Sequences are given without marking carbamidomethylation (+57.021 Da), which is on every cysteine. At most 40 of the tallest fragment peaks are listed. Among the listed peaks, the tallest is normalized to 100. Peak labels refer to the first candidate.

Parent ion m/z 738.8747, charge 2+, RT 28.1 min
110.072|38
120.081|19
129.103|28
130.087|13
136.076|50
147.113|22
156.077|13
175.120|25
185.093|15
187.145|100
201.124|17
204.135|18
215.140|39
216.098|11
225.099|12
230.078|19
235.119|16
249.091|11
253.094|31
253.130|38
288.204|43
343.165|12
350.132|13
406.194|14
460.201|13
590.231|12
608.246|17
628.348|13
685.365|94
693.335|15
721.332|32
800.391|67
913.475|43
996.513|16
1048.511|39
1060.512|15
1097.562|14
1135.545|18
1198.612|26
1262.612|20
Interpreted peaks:
a2	187.145
y6	685.365
y7	800.391
y8	913.475
y2	288.204
b2	215.140
y11-CH4SO	1198.612
y1	175.120
y11	1262.612
y9-CH4SO	996.513
y9	1060.512
y10-CH4SO	1097.562
y5	628.348
int(TM[Oxidation])	249.091
Possible sequences:
1. TITTM[Oxidation]IDGPQDLR 0.99
Calculated monoisotopic mass: 1475.7290 Da
Mass error: +4.0 ppm
Intensity explained: 49%
Backbone bonds with an ion: 8 of 12
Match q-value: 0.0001
Protein's organism: Homo sapiens
Residues the ladder does not order: T1-I2, P9-D11

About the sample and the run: The sample was obtained from Homo sapiens. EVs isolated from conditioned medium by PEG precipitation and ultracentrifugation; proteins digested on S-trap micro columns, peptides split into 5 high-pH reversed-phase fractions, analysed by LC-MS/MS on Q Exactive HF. Sample details: strain: primary bone marrow mesenchymal stem cells; material: extracellular vesicles from conditioned medium; treatment: 3D dynamic aggregate culture; medium: alpha-MEM with 10% EV-depleted fetal bovine serum; extract: PEG precipitation, S-trap digest, high pH reversed-phase fractionation. Enzymatic digestion was performed using trypsin. Data acquired on Q Exactive HF.